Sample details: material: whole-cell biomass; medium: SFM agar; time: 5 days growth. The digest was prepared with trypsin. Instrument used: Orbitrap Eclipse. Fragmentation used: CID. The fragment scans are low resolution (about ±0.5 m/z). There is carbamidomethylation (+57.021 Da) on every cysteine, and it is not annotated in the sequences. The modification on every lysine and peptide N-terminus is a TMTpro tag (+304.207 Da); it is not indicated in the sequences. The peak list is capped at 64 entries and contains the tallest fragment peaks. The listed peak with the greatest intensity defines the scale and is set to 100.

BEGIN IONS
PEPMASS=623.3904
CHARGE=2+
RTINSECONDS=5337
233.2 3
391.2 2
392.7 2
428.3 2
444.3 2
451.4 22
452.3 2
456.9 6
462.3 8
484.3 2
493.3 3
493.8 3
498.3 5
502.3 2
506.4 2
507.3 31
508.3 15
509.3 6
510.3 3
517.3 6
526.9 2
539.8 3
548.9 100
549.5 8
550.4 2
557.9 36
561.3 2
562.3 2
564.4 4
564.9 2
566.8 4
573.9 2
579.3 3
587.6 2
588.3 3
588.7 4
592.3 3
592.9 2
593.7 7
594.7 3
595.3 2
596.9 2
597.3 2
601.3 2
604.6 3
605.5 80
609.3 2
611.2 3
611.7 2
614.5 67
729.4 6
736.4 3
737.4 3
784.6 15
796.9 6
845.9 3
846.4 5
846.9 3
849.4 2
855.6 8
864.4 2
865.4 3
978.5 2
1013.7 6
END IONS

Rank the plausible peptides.
LVPAVAGTTL (prob. 99%)

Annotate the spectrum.
233.2 = y2, 391.2 = y4, 462.3 = y5, 561.3 = y6, 729.4 = y8, 517.3 = b2, 784.6 = b5, 855.6 = b6, 1013.7 = b8, 444.3 = y5-18